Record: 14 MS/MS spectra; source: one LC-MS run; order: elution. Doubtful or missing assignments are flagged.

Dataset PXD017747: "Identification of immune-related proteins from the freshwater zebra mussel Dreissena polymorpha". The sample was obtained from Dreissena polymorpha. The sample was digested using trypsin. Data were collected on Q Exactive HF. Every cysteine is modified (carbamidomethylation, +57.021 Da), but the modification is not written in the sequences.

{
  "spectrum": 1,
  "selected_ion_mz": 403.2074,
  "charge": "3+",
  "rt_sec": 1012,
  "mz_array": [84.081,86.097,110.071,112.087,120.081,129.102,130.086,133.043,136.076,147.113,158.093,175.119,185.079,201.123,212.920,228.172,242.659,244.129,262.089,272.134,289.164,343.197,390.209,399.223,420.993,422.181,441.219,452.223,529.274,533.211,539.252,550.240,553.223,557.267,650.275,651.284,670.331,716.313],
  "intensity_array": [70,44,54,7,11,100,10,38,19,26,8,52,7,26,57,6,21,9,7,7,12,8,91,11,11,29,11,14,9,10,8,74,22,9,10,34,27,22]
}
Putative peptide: not identified
Measured neutral mass: 1206.600 Da

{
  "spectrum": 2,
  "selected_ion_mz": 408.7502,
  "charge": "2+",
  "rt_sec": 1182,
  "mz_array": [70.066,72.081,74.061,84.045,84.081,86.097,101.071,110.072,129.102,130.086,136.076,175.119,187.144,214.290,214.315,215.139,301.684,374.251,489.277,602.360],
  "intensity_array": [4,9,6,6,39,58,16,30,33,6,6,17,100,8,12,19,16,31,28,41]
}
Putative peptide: TLIDKAR
Conf.: favoured, 80%
Close rivals: another sequence or form, outside chance, 20%
Measured neutral mass: 815.486 Da
What each peak is:
- 74.061: a1
- 84.081: immonium K-NH3
- 86.097: immonium L/I
- 175.119: y1
- 187.144: a2
- 215.139: b2
- 301.684: y5(2+)
- 374.251: y3
- 489.277: y4
- 602.360: y5

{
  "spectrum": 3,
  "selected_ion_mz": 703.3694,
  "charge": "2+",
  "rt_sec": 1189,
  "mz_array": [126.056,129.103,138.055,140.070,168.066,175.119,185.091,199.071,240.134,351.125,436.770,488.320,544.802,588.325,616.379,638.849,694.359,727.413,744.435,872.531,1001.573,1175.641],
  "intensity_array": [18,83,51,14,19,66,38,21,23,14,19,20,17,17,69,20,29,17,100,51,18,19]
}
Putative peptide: ETSSEKQQSIIR
Conf.: secure, 99%
Close rivals: none close
Protein: 14-3-3 domain-containing protein (DPMN_086258, A0A9D3YH81); Measured neutral mass: 1404.724 Da
What each peak is:
- 175.119: y1
- 436.770: y7(2+)
- 488.320: y4
- 544.802: y9(2+)
- 588.325: y10(2+)
- 616.379: y5
- 638.849: y11(2+)
- 694.359: p-H2O(2+)
- 727.413: y6-NH3
- 744.435: y6
- 872.531: y7
- 1001.573: y8
- 1175.641: y10

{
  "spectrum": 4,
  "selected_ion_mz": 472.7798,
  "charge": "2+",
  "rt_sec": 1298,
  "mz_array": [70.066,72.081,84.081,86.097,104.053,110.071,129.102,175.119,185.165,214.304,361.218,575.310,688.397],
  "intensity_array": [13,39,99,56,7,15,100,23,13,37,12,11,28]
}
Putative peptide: KQIVDVSR
Conf.: probable, 90%
Close rivals: none close
Measured neutral mass: 943.545 Da
What each peak is:
- 72.081: immonium V
- 84.081: immonium K-NH3
- 86.097: immonium L/I
- 175.119: y1
- 361.218: y3
- 575.310: y5
- 688.397: y6

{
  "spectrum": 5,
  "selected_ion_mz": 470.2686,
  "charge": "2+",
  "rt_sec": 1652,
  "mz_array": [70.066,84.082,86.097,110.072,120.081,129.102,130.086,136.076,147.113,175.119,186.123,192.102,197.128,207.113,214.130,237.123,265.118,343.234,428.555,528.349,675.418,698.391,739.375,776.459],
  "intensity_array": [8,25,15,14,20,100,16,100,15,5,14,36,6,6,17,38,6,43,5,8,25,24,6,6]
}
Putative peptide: YTFGKPVK
Conf.: probable, 95%
Close rivals: none close
Measured neutral mass: 938.523 Da
What each peak is:
- 70.066: immonium P
- 84.082: immonium K-NH3
- 120.081: immonium F
- 129.102: y1-H2O
- 130.086: y1-NH3
- 136.076: immonium Y
- 147.113: y1
- 186.123: int. GK
- 197.128: int. PV
- 237.123: a2
- 265.118: b2
- 343.234: y3
- 528.349: y5
- 675.418: y6
- 776.459: y7

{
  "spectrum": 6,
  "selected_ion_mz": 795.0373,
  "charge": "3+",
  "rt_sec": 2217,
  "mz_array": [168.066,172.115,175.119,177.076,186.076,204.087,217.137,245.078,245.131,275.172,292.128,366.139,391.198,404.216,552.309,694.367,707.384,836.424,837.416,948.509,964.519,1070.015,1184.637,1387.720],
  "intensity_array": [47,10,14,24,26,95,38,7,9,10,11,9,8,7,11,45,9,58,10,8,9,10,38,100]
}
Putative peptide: unidentified
Measured neutral mass: 2382.090 Da

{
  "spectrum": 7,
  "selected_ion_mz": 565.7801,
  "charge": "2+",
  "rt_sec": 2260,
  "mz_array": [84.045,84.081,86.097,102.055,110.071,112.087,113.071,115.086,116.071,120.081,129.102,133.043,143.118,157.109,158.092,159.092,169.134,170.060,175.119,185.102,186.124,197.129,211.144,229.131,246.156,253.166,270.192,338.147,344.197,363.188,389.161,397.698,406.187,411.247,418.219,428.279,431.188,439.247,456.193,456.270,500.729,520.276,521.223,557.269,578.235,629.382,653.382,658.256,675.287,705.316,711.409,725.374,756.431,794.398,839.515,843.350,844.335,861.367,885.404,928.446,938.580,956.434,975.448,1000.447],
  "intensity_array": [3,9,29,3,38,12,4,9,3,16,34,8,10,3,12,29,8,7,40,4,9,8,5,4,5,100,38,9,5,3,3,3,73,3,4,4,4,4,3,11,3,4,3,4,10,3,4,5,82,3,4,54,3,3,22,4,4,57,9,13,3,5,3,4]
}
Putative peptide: unidentified
Measured neutral mass: 1129.546 Da

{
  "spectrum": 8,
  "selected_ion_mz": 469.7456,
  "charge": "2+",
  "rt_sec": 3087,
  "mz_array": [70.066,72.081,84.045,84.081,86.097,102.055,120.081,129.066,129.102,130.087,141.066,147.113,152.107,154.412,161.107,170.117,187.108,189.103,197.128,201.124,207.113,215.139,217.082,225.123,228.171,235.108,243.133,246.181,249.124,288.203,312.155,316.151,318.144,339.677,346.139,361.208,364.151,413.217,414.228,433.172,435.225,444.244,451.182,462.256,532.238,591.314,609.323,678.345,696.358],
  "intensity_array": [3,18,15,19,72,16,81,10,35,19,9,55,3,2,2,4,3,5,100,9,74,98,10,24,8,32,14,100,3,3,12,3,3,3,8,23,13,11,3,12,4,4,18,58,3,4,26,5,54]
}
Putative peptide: ELSFTDVK
Conf.: secure, 98%
Close rivals: none close
Measured neutral mass: 937.477 Da
What each peak is:
- 72.081: immonium V
- 84.045: immonium E-H2O
- 84.081: immonium K-NH3
- 86.097: immonium L/I
- 102.055: a1
- 120.081: immonium F
- 129.102: y1-H2O
- 130.087: y1-NH3
- 147.113: y1
- 201.124: int. LS
- 207.113: int. SF-CO
- 215.139: a2
- 217.082: int. TD
- 225.123: b2-H2O
- 228.171: y2-H2O
- 235.108: int. SF
- 243.133: b2
- 246.181: y2
- 249.124: int. FT
- 312.155: b3-H2O
- 316.151: int. TDV
- 339.677: y6-H2O(2+)
- 346.139: int. FTD-H2O
- 361.208: y3
- 364.151: int. FTD
- 444.244: y4-H2O
- 451.182: int. SFTD
- 462.256: y4
- 591.314: y5-H2O
- 609.323: y5
- 678.345: y6-H2O
- 696.358: y6

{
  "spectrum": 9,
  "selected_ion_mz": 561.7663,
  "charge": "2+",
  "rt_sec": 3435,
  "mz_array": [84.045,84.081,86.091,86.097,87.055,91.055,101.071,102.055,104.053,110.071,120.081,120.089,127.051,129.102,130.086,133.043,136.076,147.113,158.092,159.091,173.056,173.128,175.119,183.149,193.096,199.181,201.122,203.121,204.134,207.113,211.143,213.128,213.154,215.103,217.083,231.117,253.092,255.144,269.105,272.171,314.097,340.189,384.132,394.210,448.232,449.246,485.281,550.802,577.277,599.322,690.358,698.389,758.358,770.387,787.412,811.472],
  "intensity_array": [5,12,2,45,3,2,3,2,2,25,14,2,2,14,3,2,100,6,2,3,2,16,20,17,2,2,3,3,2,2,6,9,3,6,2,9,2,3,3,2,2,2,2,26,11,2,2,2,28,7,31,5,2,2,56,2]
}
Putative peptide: GDYPLECLR
Conf.: probable, 95%
Close rivals: none close
Protein: Pyruvate kinase (DPMN_181123, A0A9D4I507); Measured neutral mass: 1121.518 Da
What each peak is:
- 84.045: immonium E-H2O
- 86.097: immonium L/I
- 102.055: immonium E
- 133.043: immonium C(cam)
- 136.076: immonium Y
- 158.092: y1-NH3
- 173.056: b2
- 175.119: y1
- 183.149: int. PL-CO
- 211.143: int. PL
- 340.189: int. PLE
- 394.210: y6(2+)
- 448.232: y3
- 577.277: y4
- 690.358: y5
- 770.387: y6-NH3
- 787.412: y6

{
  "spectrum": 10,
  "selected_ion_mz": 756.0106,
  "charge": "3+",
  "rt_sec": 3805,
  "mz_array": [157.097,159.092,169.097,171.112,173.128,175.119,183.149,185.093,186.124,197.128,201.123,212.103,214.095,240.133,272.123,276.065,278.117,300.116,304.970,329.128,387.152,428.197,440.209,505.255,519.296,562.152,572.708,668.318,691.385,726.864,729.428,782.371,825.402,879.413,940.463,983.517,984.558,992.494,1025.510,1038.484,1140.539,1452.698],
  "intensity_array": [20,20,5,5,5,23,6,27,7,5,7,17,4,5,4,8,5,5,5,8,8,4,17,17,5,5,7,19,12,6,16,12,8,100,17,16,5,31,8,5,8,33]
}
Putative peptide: CDDNGKWNNGILPNYGICR
Conf.: probable, 90%
Close rivals: none close
Protein: C3/C5 convertase (DPMN_153623, A0A9D4J8F0); Measured neutral mass: 2265.010 Da
What each peak is:
- 159.092: immonium W
- 171.112: int. GI
- 175.119: y1
- 186.124: int. GK
- 212.103: int. PN
- 276.065: b2
- 440.209: y7(2+)
- 505.255: y4
- 562.152: b5
- 572.708: b10-NH3(2+)
- 668.318: y5
- 879.413: y7
- 992.494: y8

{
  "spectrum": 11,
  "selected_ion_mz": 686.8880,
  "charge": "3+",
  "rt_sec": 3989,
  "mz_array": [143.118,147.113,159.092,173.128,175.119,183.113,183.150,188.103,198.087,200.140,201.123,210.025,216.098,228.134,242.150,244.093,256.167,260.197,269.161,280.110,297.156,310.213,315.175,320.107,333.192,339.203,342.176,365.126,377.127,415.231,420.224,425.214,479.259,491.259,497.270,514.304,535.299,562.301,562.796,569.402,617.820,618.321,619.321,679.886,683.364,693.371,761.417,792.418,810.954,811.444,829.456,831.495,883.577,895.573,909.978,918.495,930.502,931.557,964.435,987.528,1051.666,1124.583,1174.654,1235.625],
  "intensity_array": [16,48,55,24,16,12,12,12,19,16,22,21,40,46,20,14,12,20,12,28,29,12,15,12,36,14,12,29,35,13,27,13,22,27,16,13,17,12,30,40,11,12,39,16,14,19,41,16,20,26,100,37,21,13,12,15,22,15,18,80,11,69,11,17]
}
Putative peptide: unidentified
Measured neutral mass: 2057.642 Da

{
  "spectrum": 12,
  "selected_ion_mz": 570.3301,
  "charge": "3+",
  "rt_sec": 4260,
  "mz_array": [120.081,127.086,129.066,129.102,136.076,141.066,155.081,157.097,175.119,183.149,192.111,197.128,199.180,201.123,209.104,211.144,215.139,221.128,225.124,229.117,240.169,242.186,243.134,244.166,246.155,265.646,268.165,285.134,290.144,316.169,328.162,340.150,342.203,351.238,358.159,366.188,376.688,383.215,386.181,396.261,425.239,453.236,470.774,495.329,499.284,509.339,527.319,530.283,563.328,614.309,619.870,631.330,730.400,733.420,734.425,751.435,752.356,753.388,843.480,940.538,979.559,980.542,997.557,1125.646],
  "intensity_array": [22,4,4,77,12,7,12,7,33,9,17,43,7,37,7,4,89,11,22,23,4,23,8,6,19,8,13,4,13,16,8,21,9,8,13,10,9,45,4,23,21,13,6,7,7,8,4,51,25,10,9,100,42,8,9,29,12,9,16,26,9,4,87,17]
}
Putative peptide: KVNELVKPDGFPIPR
Conf.: outside chance, 30%
Close rivals: another sequence or form, favoured, 70%
Measured neutral mass: 1707.968 Da
What each peak is:
- 120.081: immonium F
- 175.119: y1
- 211.144: b2-NH3
- 342.203: b6(2+)
- 563.328: y10(2+)
- 619.870: y11(2+)
- 1125.646: y10

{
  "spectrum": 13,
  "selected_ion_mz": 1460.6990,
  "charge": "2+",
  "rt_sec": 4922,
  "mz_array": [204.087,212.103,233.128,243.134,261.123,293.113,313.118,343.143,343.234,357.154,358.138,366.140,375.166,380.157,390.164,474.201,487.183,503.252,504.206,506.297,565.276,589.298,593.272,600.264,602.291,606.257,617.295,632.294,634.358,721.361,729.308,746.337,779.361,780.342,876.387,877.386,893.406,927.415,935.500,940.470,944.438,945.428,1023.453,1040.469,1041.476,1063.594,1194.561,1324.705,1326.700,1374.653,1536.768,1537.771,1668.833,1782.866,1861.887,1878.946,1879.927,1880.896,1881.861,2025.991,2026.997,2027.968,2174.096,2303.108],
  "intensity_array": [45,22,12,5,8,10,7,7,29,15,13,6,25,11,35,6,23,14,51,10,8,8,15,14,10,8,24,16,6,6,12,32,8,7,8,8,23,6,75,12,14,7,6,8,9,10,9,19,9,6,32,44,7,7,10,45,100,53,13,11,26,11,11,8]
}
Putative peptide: unknown
Measured neutral mass: 2919.383 Da

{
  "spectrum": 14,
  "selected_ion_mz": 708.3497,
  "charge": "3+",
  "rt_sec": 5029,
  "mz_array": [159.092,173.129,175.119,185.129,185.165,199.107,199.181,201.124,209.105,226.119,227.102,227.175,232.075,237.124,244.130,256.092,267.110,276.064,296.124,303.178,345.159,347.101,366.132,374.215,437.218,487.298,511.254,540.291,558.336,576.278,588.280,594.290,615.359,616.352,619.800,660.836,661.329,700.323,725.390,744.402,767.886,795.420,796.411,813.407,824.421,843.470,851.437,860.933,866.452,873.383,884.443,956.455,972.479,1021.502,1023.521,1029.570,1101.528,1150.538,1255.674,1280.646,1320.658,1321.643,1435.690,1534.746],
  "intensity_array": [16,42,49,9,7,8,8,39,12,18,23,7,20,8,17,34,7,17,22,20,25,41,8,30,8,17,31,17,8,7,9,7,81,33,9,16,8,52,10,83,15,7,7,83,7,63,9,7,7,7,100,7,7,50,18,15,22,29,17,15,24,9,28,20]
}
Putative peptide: not identified
Measured neutral mass: 2122.027 Da